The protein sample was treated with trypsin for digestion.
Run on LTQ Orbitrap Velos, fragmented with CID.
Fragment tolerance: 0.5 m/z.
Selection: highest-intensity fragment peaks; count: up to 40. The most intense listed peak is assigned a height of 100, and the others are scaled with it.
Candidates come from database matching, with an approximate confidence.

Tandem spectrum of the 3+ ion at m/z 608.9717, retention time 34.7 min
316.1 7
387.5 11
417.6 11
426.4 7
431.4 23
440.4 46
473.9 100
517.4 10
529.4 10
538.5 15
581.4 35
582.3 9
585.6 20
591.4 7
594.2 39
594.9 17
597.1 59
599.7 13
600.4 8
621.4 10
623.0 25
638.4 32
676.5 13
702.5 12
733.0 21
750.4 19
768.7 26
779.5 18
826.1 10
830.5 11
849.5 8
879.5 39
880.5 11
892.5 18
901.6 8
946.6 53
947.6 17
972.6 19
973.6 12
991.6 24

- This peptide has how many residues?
  19 residues.

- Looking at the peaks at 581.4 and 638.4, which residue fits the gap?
  For a gap of 57.0, the match is glycine (G), with residue mass 57.0.

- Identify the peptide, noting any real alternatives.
  RGPGGGVGPGSPVEM[Oxidation]LADR [99%]

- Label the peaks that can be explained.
    473.9 y8^2+
  946.6 y8
  440.4 b11^2+
  594.2 y11^2+
  879.5 b11
  581.4 b7
  638.4 b8
  768.7 b17^2+
  623.0 y12^2+
  431.4 b11-H2O^2+
  733.0 b16^2+
  750.4 y6
  947.6 y8 isotope
  538.5 b13^2+
  676.5 b15^2+
  880.5 b11 isotope
  529.4 b13-H2O^2+
  826.1 b18^2+ or y18-H2O^2+
  621.4 y5
  517.4 y9^2+
  582.3 b7 isotope
  849.5 y7

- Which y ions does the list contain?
  y5, y6, y7, y8, y9, y11 and y12.